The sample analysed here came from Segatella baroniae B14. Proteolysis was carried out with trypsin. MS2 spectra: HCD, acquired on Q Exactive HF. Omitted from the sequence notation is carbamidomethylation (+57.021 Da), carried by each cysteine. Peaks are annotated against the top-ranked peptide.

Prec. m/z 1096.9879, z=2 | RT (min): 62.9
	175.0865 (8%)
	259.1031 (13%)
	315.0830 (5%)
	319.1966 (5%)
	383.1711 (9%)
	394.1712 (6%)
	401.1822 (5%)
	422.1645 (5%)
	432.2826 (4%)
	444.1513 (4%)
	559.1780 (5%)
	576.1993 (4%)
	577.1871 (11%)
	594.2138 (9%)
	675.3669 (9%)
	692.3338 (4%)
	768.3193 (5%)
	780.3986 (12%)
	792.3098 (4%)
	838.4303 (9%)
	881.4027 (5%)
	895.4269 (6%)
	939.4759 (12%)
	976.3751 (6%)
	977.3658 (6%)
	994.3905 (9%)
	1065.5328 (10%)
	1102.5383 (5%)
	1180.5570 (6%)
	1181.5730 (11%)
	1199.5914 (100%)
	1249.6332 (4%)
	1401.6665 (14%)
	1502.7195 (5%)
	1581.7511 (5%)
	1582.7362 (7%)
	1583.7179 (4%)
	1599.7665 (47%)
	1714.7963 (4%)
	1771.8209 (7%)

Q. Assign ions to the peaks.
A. 319.1966 [y3], 432.2826 [y4], 675.3669 [y6], 838.4303 [y7], 939.4759 [y8], 1102.5383 [y9], 1199.5914 [y10], 1401.6665 [y11], 1502.7195 [y12], 1599.7665 [y13], 1714.7963 [y14], 1771.8209 [y15], 259.1031 [b3], 422.1645 [b4], 594.2138 [b6], 792.3098 [b8], 994.3905 [b9], 1181.5730 [y10-H2O], 692.3338 [y11-H2O^2], 1581.7511 [y13-H2O], 1582.7362 [y13-NH3], 576.1993 [b6-H2O], 577.1871 [b6-NH3], 976.3751 [b9-H2O], 977.3658 [b9-NH3], 394.1712 [a4], 383.1711 [internal PTW[Oxidation]-H2O], 401.1822 [internal PTW[Oxidation]], 768.3193 [internal PYTYNE]

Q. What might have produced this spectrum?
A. SGNYGDPTW[Oxidation]PYTYNELATK (90%)

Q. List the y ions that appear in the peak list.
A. y3, y4, y6, y7, y8, y9, y10, y11, y12, y13, y14 and y15.

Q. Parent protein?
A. Outer membrane protein (PBR_0332, D8DXY3), residues 423 to 441.